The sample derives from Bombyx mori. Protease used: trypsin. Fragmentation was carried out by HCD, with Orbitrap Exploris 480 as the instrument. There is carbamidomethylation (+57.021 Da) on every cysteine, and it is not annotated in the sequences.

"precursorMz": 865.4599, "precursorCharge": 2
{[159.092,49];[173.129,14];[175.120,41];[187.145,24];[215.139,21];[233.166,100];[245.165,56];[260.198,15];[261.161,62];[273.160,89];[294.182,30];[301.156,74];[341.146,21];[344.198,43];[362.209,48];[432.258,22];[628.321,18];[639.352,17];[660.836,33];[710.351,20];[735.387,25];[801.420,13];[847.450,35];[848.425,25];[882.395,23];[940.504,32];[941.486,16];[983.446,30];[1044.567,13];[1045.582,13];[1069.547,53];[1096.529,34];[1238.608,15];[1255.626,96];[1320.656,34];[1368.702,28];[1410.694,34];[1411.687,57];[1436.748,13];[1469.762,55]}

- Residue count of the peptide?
  13 amino acid residues.

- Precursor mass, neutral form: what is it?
  (m/z − 1.00728) × 2 = 1728.905 Da.

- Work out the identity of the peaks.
  294.18 -> y2; 940.50 -> y7; 1069.55 -> y8; 1255.63 -> y9; 628.32 -> y9^2; 1368.70 -> y10; 1469.76 -> y11; 735.39 -> y11^2; 261.16 -> b2; 362.21 -> b3; 1436.75 -> b11; 1238.61 -> y9-NH3; 344.20 -> b3-H2O; 233.17 -> a2; 187.15 -> int IT-CO; 215.14 -> int IT; 159.09 -> Imm-W

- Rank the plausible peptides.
  FITLWENNRVYFK [99%]

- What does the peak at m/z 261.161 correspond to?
  What appears at m/z 261.161 is b2, namely the first 2 residues (FI), charge 1+.